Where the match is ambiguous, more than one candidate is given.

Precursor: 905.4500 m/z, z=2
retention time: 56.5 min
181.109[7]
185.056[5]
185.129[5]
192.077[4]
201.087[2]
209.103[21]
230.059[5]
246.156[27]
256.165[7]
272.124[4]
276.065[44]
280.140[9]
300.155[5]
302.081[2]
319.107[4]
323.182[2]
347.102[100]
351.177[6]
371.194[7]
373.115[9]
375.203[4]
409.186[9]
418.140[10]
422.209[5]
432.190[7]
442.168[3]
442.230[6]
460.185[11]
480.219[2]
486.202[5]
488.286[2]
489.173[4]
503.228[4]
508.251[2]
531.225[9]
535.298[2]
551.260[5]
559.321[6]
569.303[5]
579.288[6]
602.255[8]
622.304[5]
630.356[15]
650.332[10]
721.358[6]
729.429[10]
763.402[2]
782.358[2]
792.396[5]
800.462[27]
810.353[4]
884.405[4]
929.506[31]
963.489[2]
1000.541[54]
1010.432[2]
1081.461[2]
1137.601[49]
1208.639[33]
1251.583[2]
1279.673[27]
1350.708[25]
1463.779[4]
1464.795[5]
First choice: C(cam)DALAAAHAEAVAALEAR
Posterior probability: 0.99
Modifications: carbamidomethylation on C1
Chemical formula: C75H124N24O26S
Calculated monoisotopic mass: 1808.8839 Da
Error: +0.8 ppm
Backbone bonds with an ion: 15 of 17
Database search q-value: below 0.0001
Taxon: Leishmania mexicana
Order not shown by the fragments: C1-D2, A17-R18
What each peak is: 181.109: internal AH-CO, 185.129: internal AL, 201.087: internal AE, 209.103: internal AH, 246.156: y2, 256.165: internal ALA, 272.124: internal AEA, 276.065: b2, 280.140: internal AAH, 300.155: internal DAL, 319.107: a3, 347.102: b3, 351.177: internal AAAH, 371.194: internal DALA, 375.203: y3, 409.186: internal AHAE, 432.190: b9-H2O++, 442.168: b4-H2O, 460.185: b4, 488.286: y4, 503.228: a5, 531.225: b5, 559.321: y5, 569.303: y11++, 602.255: b6, 630.356: y6, 729.429: y7, 782.358: a8, 800.462: y8, 810.353: b8, 929.506: y9, 1000.541: y10, 1010.432: b10, 1081.461: b11, 1137.601: y11, 1208.639: y12, 1251.583: b13, 1279.673: y13, 1350.708: y14, 1463.779: y15

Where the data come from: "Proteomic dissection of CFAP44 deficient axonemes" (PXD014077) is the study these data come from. Sampled organism(s): Leishmania mexicana MHOM/GT/2001/U1103. Recorded for this sample: strain: MHOM/GT/2001/U1103 Cas9 T7; material: flagellar skeletons (axonemes) of promastigotes; genotype: parental (Cas9 T7); extract: detergent- and salt-insoluble flagellar skeleton fraction. The digesting enzyme was trypsin. Spectra were recorded on Q Exactive using HCD fragmentation.